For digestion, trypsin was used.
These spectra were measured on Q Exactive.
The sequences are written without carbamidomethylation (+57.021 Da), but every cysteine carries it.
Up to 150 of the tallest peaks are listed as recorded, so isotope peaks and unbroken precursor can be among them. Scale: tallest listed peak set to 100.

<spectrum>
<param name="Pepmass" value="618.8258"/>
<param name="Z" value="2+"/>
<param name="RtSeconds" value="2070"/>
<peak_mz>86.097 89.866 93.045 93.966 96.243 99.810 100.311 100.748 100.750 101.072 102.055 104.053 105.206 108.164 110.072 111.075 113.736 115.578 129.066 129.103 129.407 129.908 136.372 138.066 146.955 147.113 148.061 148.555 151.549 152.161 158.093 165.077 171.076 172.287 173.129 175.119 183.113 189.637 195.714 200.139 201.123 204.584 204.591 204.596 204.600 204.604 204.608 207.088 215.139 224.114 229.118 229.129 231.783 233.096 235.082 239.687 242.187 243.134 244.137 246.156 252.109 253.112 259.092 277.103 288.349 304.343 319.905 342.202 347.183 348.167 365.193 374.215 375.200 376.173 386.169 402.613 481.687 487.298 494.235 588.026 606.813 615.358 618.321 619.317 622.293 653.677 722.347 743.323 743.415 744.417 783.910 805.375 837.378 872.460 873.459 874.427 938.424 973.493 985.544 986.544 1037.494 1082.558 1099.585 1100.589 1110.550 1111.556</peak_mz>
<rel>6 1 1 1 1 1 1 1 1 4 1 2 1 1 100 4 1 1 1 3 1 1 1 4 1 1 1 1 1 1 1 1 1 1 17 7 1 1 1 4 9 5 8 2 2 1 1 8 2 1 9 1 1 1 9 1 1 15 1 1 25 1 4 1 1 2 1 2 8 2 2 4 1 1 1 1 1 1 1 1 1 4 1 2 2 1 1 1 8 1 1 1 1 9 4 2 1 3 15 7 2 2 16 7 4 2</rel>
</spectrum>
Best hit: HNLEQQIQAR
Probability correct: 0.99
Other possibilities: none close
PTMs: none
Molecular formula: C51H85N19O17
Calculated monoisotopic mass: 1235.6371 Da
Precursor mass error: -0.0 ppm
Explained intensity: 66%
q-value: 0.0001
Marked peaks:
86.10	immonium L/I
101.07	immonium Q
102.06	immonium E
110.07	immonium H
111.08	immonium H isotope
158.09	y1-NH3
175.12	y1
215.14	int. LE-CO
224.11	a2
229.13	y2-NH3
235.08	b2-NH3
243.13	int. LE
244.14	int. LE isotope
246.16	y2
252.11	b2
253.11	b2 isotope
347.18	b3-H2O
348.17	b3-NH3
365.19	b3
374.22	y3
386.17	int. EQQ
487.30	y4
494.24	b4
615.36	y5
622.29	b5
743.42	y6
744.42	y6 isotope
872.46	y7
873.46	y7 isotope
973.49	b8-H2O
985.54	y8
986.54	y8 isotope
1082.56	y9-NH3
1099.59	y9
1100.59	y9 isotope